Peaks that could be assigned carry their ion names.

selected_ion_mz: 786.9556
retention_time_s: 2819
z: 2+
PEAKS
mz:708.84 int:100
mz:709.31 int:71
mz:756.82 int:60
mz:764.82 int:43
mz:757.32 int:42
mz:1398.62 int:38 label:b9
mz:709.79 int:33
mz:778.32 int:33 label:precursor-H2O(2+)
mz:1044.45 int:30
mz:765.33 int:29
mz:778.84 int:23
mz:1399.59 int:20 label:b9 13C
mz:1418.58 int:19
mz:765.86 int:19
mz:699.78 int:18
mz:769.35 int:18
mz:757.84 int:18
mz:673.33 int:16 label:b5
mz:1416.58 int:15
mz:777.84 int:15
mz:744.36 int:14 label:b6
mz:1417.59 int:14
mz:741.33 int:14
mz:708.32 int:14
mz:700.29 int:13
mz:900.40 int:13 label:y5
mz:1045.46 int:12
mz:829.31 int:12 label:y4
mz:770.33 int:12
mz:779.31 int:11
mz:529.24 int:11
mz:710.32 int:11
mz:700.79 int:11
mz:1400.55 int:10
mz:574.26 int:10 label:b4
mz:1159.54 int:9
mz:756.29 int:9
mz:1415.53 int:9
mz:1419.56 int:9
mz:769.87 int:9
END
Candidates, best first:
#1 (tmt)-TATAVAHC(cam)K(tmt)R	0.90
PTMs: a TMT 6/10/11-plex tag on the N-terminus, carbamidomethylation on C8 and a TMT 6/10/11-plex tag on K9; Chemical formula: C61[13C]8H119N19[15N]2O18S; Explained intensity: 18%; Residues whose order the peaks leave open: T1-A4, H7-K9

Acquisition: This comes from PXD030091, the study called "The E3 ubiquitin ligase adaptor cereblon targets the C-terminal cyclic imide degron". The study covers Homo sapiens and Bos taurus. Sample conditions: strain: MM.1S; material: cells. The protein sample was treated with trypsin for digestion. Measured on Orbitrap Fusion Lumos (CID). Fragments were measured at unit resolution, so match them within 0.5 m/z.